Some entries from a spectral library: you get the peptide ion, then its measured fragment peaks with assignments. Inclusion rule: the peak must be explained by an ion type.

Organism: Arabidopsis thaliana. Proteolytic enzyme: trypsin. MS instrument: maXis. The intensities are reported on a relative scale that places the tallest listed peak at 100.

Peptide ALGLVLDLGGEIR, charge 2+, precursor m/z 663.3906
242.15 25 b3
288.20 28 y2
355.23 47 b4
371.19 29 y7-H2O 2+
417.24 24 y3
644.37 46 y6
759.40 100 y7
872.48 96 y8
Est. probability: 99%

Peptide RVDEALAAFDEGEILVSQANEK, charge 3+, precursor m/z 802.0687
302.10 9 internal-DEG
334.14 9 internal-AFD
390.20 18 y3
392.14 9 internal-FDE
413.72 15 b8 2+
431.14 19 internal-DEGE
461.23 16 y4
501.28 9 y9 2+
571.28 13 b5
589.29 27 y5
659.30 10 y6-NH3
676.33 100 y6
684.37 29 b6
702.33 35 b13 2+
755.40 44 b7
758.36 33 y7-NH3
775.39 82 y7
826.44 81 b8
871.45 11 y8-NH3
888.48 90 y8
973.50 31 b9
1001.56 31 y9
1130.60 9 y10
1187.63 14 y11
1217.58 25 b11
1403.64 35 b13
1629.82 9 b15
Est. probability: 99%

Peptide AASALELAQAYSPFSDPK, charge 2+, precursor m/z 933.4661
244.16 15 y2
525.26 17 b6-H2O
543.28 22 b6
605.79 36 y11 2+
656.36 34 b7
690.35 76 y6
727.40 42 b8
777.38 100 y7
926.49 22 b10
940.44 81 y8
1011.47 50 y9
1089.54 19 b11
1139.54 57 y10
1210.58 79 y11
1323.65 25 y12
1452.70 25 y13
Est. probability: 99%